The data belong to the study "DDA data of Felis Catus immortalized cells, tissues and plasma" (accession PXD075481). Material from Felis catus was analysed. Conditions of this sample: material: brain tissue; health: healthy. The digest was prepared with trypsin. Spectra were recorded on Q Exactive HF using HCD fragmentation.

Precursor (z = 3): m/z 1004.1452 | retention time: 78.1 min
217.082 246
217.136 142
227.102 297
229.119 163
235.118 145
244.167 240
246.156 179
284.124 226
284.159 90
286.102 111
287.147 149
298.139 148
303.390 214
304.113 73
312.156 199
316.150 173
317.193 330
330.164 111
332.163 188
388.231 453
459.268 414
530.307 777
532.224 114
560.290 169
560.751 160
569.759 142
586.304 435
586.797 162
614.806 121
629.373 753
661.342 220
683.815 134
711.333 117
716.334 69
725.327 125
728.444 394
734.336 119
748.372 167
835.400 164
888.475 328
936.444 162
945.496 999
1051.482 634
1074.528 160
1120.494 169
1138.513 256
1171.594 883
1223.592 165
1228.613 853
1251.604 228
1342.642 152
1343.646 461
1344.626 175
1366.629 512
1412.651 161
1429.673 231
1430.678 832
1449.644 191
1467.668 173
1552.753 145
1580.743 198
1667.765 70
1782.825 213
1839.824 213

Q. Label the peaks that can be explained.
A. 246.16 y2 +AR, 317.19 y3 +A, 388.23 y4 +A, 459.27 y5 +A, 530.31 y6 +A, 629.37 y7 +V, 728.44 y8 +V, 888.48 y9 +C[Carbamidomethyl], 945.50 y10 +G, 1074.53 y11 +E, 1171.59 y12 +P, 586.30 y12++, 1228.61 y13 +G, 614.81 y13++, 1343.65 y14 +N[Deamidated], 1430.68 y15 +S, 560.29 b6, 661.34 b7 +T, 748.37 b8 +S, 835.40 b9 +S, 936.44 b10 +T, 1051.48 b11 +D, 1138.51 b12 +S, 569.76 b12++, 1251.60 b13 +L, 1366.63 b14 +D, 683.82 b14++, 1467.67 b15 +T, 734.34 b15++, 1580.74 b16 +L, 1667.77 b17 +S, 1782.83 b18 +N[Deamidated], 1839.82 b19 +G, 1412.65 y15-H2O, 287.15 b2-NH3, 1120.49 b12-H2O, 560.75 b12-H2O++, 1449.64 b15-H2O, 725.33 b15-H2O++, 1552.75 a16, 217.08 int(TD), 227.10 int(PE), 229.12 int(LD), 284.12 int(GPE), 286.10 int(STD-H2O), 298.14 int(DSL-H2O), 304.11 int(STD), 312.16 int(LDT-H2O), 316.15 int(DSL), 330.16 int(LDT)

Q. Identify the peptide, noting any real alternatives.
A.
1) FRGAGATSSTDSLDTLSN[Deamidated]GPEGC[Carbamidomethyl]VVAAAAAR	almost certain

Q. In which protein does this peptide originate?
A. IF rod domain-containing protein (NEFH, A0ABI7ZCU4), residues 62 to 92.